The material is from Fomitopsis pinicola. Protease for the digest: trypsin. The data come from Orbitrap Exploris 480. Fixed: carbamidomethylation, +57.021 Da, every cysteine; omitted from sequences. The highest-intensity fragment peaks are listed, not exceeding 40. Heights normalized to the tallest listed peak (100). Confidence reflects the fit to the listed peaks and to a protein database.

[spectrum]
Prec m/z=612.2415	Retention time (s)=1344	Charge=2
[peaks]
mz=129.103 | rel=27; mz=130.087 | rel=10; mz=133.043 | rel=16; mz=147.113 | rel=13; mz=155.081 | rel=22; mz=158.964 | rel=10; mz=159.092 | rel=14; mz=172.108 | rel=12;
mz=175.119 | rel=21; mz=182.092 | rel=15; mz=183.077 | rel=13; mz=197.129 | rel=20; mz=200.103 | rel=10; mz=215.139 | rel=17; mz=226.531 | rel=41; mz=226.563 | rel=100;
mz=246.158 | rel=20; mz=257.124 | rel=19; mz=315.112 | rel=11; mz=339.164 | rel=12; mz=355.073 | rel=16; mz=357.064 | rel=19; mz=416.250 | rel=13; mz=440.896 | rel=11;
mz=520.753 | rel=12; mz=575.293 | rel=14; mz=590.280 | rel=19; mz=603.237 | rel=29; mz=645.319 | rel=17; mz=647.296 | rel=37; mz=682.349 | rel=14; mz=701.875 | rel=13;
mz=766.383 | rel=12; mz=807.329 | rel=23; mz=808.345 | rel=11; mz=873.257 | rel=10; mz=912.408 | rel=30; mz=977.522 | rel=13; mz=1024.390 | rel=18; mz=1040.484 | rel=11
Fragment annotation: 147.113 y1 +K, 590.280 y4 +PCW, 647.296 y5 +G, 807.329 y6 +C, 1024.390 y8 +GC, 200.103 b2 +QA, 257.124 b3 +G, 129.103 y1-H2O, 130.087 y1-NH3, 182.092 b2-H2O, 183.077 b2-NH3, 172.108 a2, 603.237 p-H2O(2+), 315.112 int CGP, 133.043 imm. C(cam), 159.092 imm. W
Best candidate: QAGCCGPCWK
How sure: very strong, 99%
Chemical formula: C49H74N16O15S3 | Theoretical neutral mass: 1222.4682 Da | Share of listed intensity explained: 37% | Bond coverage: 6 of 9 | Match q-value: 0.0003 | Order taken from the database: Q1-A2, P7-W9